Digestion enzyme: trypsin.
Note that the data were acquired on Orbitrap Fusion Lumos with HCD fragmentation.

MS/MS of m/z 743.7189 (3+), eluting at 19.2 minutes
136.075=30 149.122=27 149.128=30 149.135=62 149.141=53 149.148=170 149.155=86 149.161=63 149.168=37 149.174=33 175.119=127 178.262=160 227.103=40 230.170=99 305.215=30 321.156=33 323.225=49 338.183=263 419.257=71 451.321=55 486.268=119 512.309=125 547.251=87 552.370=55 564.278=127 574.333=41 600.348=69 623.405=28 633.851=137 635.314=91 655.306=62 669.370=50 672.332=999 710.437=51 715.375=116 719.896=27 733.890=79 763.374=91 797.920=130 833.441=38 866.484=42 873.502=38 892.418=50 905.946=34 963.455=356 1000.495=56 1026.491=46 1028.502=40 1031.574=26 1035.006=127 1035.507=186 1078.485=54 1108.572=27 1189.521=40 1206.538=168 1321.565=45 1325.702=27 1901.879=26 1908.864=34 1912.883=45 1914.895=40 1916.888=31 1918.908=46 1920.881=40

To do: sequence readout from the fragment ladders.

With a charge of 3+, the precursor at m/z 743.7189 amounts to 2228.135 Da as a neutral molecule.

y series, read from the C-terminus, beginning at water plus a proton (19.018):
y1 175.119: +156.101 = R
y2 338.183: +163.064 = Y
y4 564.278: +226.095 = a gap that could be E + P
y5 635.314: +71.036 = A
y6 763.374: +128.060 = Q
y7 892.418: +129.044 = E
y8 963.455: +71.037 = A
y9 1078.485: +115.030 = D
y10 1206.538: +128.053 = Q
y11 1321.565: +115.027 = D
End of the y ladder to MH+: 907.58 = a gap, left open

What the steps support is <907.58>DQDAEQA<226.095>YR; they leave the rest open.

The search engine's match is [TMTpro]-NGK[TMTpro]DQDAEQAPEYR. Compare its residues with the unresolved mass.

907.58 Da is [TMTpro]-NGK[TMTpro], whose residues add up to 907.574.
226.095 Da is PE, whose residues add up to 226.095.
Calculated mass 2228.132 Da; observed 2228.135 Da.

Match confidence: 99%
Assigned peaks: 136.075 immonium Y, 175.119 y1, 305.215 tag ion, 321.156 y2-NH3, 338.183 y2, 419.257 b1, 512.309 b4++, 547.251 y4-NH3, 564.278 y4, 633.851 b6++, 635.314 y5, 669.370 b7++, 733.890 b8++, 763.374 y6, 797.920 b9++, 833.441 b10++, 892.418 y7, 905.946 y13++, 963.455 y8, 1078.485 y9, 1189.521 y10-NH3, 1206.538 y10, 1321.565 y11